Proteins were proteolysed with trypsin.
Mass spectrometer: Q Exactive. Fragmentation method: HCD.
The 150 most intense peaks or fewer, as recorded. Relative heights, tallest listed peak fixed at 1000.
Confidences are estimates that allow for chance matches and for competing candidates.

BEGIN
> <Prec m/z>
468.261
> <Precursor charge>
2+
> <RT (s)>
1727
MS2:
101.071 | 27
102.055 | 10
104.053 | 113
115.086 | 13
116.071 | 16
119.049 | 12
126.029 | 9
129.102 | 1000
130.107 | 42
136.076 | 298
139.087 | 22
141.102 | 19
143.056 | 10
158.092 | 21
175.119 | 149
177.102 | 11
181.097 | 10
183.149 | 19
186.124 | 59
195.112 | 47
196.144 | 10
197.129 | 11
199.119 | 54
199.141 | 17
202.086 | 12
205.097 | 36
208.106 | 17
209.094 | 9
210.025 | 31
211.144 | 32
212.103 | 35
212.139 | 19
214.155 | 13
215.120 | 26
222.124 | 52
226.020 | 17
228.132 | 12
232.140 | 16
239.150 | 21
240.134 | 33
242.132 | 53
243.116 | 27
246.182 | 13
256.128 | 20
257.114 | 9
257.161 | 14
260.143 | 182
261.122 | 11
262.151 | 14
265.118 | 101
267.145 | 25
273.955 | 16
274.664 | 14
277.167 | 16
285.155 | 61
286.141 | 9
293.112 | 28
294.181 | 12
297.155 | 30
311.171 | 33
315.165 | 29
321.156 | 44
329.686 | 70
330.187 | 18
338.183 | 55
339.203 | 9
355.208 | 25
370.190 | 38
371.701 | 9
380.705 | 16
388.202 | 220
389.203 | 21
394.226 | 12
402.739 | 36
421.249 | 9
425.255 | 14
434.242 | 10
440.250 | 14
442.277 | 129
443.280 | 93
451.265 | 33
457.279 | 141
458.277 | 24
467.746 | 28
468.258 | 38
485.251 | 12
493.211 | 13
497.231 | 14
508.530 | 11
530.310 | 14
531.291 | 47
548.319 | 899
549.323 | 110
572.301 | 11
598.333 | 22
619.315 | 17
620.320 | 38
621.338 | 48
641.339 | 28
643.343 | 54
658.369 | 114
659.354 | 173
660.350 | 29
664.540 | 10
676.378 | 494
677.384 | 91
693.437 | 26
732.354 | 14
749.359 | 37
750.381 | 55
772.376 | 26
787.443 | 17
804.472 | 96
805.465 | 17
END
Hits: {"MKQPLYR": "secure"}
Modifications: none; Elemental formula: C42H70N12O10S; Matched intensity: 51%; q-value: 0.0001; Measured neutral mass: 934.507 Da; Stretches of unproven order: none
Peaks accounted for:
* 101.071 = Q immonium
* 104.053 = M immonium
* 136.076 = Y immonium
* 158.092 = y1-17
* 175.119 = y1
* 183.149 = int. PL-28
* 211.144 = int. PL
* 242.132 = b2-18
* 243.116 = b2-17
* 257.161 = int. KQ
* 260.143 = b2
* 274.664 = y4(2+)
* 321.156 = y2-17
* 338.183 = y2
* 339.203 = int. QPL
* 370.190 = b3-18
* 388.202 = b3
* 389.203 = b3 M+1
* 394.226 = y6-17(2+)
* 402.739 = y6(2+)
* 434.242 = y3-17
* 451.265 = y3
* 468.258 = precursor(2+)
* 485.251 = b4
* 530.310 = y4-18
* 531.291 = y4-17
* 548.319 = y4
* 549.323 = y4 M+1
* 598.333 = b5
* 659.354 = y5-17
* 676.378 = y5
* 677.384 = y5 M+1
* 787.443 = y6-17
* 804.472 = y6